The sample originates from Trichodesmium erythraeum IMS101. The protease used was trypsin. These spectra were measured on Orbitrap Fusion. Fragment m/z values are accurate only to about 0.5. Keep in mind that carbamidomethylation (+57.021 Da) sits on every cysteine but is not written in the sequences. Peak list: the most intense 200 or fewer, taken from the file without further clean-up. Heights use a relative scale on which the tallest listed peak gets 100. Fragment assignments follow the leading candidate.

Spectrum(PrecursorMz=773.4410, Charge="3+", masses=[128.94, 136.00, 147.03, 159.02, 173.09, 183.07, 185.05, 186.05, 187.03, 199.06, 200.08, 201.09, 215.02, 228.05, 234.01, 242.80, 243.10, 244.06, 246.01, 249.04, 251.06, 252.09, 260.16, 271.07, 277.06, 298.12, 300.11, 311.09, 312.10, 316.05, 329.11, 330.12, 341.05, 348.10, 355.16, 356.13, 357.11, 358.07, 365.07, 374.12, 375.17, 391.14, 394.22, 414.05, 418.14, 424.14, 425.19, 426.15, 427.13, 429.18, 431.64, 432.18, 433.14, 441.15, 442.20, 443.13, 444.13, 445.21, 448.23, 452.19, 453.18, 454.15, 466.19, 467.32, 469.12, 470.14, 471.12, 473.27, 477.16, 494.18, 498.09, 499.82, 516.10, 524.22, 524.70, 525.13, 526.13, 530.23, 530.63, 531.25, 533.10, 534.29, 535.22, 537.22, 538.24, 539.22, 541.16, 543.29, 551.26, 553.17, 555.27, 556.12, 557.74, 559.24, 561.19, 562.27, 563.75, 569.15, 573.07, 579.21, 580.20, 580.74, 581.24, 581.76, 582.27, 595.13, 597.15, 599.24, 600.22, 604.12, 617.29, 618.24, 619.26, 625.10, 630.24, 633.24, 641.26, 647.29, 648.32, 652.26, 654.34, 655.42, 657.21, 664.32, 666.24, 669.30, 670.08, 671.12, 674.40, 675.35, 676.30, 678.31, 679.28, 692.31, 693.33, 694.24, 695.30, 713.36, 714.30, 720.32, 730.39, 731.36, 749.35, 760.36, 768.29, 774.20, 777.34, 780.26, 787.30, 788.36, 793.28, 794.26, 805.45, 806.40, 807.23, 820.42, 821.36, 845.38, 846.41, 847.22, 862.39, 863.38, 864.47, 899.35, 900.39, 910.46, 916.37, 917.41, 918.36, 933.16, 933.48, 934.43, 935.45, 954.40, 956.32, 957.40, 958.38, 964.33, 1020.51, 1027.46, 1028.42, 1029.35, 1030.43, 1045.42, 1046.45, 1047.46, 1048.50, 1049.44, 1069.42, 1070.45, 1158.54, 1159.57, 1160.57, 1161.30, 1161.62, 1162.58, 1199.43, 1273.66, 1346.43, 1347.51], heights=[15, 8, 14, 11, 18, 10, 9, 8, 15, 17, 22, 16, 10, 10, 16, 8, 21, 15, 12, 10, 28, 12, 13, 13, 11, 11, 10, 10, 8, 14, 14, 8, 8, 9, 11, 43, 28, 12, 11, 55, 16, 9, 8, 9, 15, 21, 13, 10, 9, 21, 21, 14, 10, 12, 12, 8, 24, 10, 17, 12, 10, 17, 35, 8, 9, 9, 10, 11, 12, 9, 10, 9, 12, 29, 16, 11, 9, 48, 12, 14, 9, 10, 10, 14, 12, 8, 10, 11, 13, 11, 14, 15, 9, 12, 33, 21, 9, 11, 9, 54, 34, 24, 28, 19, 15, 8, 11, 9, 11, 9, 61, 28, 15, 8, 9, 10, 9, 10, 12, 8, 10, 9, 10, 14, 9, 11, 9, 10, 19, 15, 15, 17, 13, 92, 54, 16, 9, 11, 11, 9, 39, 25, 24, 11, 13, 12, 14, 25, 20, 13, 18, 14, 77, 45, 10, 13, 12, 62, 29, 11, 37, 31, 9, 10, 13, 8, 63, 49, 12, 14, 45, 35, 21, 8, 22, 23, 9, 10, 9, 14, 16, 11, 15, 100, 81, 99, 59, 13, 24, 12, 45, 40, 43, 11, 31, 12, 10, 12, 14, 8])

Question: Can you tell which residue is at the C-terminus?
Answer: Lysine, i.e. K.

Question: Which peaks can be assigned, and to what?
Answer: {"147.03": "y_1+", "251.06": "b_2+", "260.16": "y_2+", "348.10": "b_3-NH3+", "356.13": "y_3-H2O+", "365.07": "b_3+", "374.12": "y_3+", "375.17": "y_3+ isotope", "466.19": "b_4+", "473.27": "y_4+", "530.23": "y_5+", "561.19": "b_5-H2O+", "579.21": "b_5+", "580.74": "b_11++", "617.29": "y_6+", "618.24": "y_6+ isotope", "692.31": "b_6+", "730.39": "y_7+", "731.36": "y_7+ isotope", "805.45": "b_7+", "806.40": "b_7+ isotope", "845.38": "y_8+", "846.41": "y_8+ isotope", "862.39": "b_8+", "916.37": "y_9+", "933.48": "b_9+", "1027.46": "y_10-H2O+", "1030.43": "b_10-NH3+ or b_20++", "1045.42": "y_10+", "1046.45": "y_10+ isotope", "1047.46": "b_10+", "1048.50": "b_10+ isotope", "1158.54": "y_11+", "1159.57": "y_11+ isotope", "1160.57": "b_11+", "1273.66": "b_12+"}

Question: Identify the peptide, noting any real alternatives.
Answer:
* LHNTILIGANLIEADLSGVNLK 99%

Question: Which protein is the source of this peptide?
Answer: Pentapeptide repeat (Tery_4112, Q10XA4), residues 49 to 70.

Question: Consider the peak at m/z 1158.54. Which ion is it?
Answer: The ion at m/z 1158.54 is y_11+, corresponding to the last 11 residues (IEADLSGVNLK), charge 1+.

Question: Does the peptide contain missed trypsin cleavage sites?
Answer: None were missed.

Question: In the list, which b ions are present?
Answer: b2, b3, b4, b5, b6, b7, b8, b9, b10, b11 and b12.